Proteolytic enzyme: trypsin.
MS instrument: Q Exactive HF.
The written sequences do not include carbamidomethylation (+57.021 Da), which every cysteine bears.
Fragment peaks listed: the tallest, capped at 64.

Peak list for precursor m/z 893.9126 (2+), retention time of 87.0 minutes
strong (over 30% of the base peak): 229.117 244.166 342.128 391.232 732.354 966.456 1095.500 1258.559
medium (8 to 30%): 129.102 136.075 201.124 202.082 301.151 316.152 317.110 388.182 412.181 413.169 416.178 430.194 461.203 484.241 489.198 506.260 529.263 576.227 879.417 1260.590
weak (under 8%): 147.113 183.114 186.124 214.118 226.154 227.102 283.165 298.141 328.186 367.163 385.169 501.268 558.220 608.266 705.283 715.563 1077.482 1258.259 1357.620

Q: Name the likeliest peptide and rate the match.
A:
1) LDSNVYESFPEDFPK (almost certain, 99%)

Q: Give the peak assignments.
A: 732.354 [y6+]; 1258.559 [y10+]; 244.166 [y2+]; 342.128 [int PED]; 391.232 [y3+]; 1095.500 [y9+]; 966.456 [y8+]; 229.117 [b2+]; 529.263 [b5+]; 506.260 [y4+]; 416.178 [int DSNV]; 489.198 [int FPED]; 430.194 [b4+]; 202.082 [int SN]; 879.417 [y7+]; 461.203 [int ESFP]; 317.110 [int DSN]; 201.124 [a2+]; 301.151 [int SNV]; 136.075 [immonium Y]; 412.181 [b4-H2O+]; 316.152 [b3+]; 413.169 [b4-NH3+]; 129.102 [y1-H2O+]; 214.118 [int NV]; 186.124 [int NV-CO]; 1077.482 [y9-H2O+]; 1357.620 [y11+]; 227.102 [int PE]; 501.268 [a5+]; 298.141 [b3-H2O+]; 226.154 [y2-H2O+]; 147.113 [y1+]